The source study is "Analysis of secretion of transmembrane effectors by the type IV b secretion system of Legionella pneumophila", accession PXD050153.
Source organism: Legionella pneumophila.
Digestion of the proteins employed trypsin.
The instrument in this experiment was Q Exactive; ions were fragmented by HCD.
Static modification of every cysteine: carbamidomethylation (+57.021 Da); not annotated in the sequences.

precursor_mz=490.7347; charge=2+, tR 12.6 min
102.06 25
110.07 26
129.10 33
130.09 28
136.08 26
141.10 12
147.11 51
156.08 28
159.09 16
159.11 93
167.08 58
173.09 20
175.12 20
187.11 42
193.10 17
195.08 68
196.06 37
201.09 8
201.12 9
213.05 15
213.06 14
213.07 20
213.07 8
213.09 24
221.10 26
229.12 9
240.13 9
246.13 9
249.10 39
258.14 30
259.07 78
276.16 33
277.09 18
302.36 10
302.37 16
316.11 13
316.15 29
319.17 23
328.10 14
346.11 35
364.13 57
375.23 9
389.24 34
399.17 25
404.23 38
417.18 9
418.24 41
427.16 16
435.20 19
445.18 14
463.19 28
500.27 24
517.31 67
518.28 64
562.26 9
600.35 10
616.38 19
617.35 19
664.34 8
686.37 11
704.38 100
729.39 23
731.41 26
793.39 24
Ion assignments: 102.06 [a1], 129.10 [y1-H2O], 130.09 [y1-NH3], 147.11 [y1], 213.09 [b2-CH4SO], 258.14 [y2-H2O], 259.07 [b2-H2O], 276.16 [y2], 277.09 [b2], 316.15 [SVE internal], 346.11 [b3-H2O], 389.24 [y3], 445.18 [b4-H2O], 500.27 [y4-H2O], 518.28 [y4], 617.35 [y5], 686.37 [y6-H2O], 704.38 [y6]
Proposed peptide: EM(ox)SVEIEK
Assignment confidence: 99%
Mods: oxidation on M2
Elemental formula: C40H69N9O17S
Monoisotopic mass: 979.4532 Da
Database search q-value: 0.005
Observed mass: 979.455 Da